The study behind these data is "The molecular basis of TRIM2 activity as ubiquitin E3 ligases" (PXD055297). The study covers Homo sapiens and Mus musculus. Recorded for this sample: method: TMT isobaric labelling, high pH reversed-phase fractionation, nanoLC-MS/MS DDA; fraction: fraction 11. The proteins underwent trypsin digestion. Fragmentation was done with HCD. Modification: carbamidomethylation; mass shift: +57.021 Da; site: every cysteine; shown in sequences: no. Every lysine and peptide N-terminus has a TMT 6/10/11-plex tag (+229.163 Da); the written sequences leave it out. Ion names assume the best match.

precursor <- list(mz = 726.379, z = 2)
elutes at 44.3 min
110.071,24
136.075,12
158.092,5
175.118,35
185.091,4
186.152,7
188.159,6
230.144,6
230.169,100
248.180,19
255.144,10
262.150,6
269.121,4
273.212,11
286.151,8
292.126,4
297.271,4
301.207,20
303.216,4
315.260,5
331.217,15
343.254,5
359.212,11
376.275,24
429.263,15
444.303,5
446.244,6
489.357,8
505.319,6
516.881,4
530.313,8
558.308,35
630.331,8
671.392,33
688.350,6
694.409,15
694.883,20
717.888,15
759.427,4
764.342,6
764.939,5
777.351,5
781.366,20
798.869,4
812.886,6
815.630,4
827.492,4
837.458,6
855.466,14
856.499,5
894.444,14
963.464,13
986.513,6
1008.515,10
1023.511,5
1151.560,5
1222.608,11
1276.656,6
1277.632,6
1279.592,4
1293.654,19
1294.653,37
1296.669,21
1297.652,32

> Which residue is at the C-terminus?
Arginine (R)

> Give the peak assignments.
175.118 → y1+ +R
781.366 → y6+
894.444 → y7+ +L
1151.560 → y9+ +QE
301.207 → b1+ +A
429.263 → b2+ +Q
558.308 → b3+ +E
671.392 → b4+ +L
855.466 → b6+ +PS
986.513 → b7+ +M
1277.632 → b9+ +YQ
158.092 → y1-NH3+
286.151 → y2-NH3+
764.342 → y6-NH3+
837.458 → b6-H2O+
273.212 → a1+
530.313 → a3+
136.075 → immonium Y
230.169 → whole tag

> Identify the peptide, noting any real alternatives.
AQELPSMYQR (near certain)

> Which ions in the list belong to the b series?
b1, b2, b3, b4, b6, b7 and b9.

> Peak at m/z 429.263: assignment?
The ion observed at m/z 429.263 is b2+. It represents the first 2 residues (AQ), charge 1+.